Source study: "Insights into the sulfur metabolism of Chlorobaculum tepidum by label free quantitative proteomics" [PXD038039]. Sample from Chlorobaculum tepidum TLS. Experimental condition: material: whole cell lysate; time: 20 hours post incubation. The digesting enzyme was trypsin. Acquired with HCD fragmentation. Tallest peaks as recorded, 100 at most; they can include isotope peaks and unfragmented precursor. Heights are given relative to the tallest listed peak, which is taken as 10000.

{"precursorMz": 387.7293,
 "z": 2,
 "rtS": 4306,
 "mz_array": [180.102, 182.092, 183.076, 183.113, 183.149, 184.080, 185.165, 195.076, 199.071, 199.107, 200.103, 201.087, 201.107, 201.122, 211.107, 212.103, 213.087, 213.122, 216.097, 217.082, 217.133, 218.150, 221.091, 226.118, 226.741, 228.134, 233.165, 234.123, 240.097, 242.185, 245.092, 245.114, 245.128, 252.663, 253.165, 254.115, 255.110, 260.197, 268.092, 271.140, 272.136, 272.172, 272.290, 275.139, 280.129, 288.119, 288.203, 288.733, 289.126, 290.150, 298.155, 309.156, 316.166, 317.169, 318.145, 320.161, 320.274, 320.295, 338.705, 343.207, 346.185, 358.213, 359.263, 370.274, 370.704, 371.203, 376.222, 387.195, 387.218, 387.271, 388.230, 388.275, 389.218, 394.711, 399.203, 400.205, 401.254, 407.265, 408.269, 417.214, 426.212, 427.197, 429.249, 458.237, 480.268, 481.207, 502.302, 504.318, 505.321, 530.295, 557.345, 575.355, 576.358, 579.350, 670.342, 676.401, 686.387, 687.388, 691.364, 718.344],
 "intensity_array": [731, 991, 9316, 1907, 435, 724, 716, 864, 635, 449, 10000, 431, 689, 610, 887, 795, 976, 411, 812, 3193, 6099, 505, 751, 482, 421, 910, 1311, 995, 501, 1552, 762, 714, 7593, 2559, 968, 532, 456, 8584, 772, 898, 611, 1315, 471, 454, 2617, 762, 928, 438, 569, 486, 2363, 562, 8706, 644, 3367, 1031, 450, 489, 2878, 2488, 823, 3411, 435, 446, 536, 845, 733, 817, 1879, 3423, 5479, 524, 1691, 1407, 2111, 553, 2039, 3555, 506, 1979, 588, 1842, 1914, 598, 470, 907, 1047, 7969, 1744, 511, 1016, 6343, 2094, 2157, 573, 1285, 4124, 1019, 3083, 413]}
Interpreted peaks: 260.197 -> y2, 407.265 -> y3, 504.318 -> y4, 252.663 -> y4²⁺, 575.355 -> y5, 200.103 -> b2, 271.140 -> b3, 242.185 -> y2-H2O, 686.387 -> y6-NH3, 182.092 -> b2-H2O, 183.076 -> b2-NH3, 254.115 -> b3-NH3, 316.166 -> internal-APF, 358.213 -> internal-PFL, 429.249 -> internal-APFL, 184.080 -> b2-NH3 M+1, 201.107 -> b2 M+1, 253.165 -> y4²⁺ M+1, 317.169 -> internal-APF M+1, 408.269 -> y3 M+1, 505.321 -> y4 M+1, 576.358 -> y5 M+1, 687.388 -> y6-NH3 M+1
Likeliest peptide: AQAPFLK
Chance of being right: 95%
Other candidates: none
Theoretical neutral mass: 773.4436 Da; Mass error: +0.6 ppm; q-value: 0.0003; Source protein: DUF3352 domain-containing protein (CT1613, Q8KC16); Protein positions: 162-168; Species: Chlorobaculum tepidum; Observed mass: 773.444 Da